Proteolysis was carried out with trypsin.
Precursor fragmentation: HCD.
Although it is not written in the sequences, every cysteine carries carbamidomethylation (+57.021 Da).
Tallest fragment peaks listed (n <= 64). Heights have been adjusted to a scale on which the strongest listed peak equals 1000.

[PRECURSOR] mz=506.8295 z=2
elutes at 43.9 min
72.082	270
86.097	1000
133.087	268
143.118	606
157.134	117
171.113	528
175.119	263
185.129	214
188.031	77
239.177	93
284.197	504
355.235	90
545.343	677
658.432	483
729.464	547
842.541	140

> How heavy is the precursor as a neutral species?
First m/z − 1.00728, then × 2: 1011.644 Da.

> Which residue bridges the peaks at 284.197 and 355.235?
The gap comes to 71.038. The residue that fits is alanine (A), residue mass 71.037.

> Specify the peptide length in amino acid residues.
10 residues.

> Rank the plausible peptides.
  AVIALGTVIR (near certain, 99%)

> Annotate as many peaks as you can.
V immonium (72.08) | L/I immonium (86.10) | a2 (143.12) | internal IA-28 (157.13) | b2 (171.11) | y1 (175.12) | internal IA (185.13) | b3 (284.20) | b4 (355.24) | y5 (545.34) | y6 (658.43) | y7 (729.46) | y8 (842.54)

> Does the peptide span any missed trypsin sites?
No site was missed.

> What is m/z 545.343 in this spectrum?
m/z 545.343 is y5: the last 5 residues (GTVIR), charge 1+.

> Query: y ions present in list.
y1, y5, y6, y7 and y8.

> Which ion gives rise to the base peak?
Peak at m/z 86.097, assigned L/I immonium: the immonium ion of leucine or isoleucine.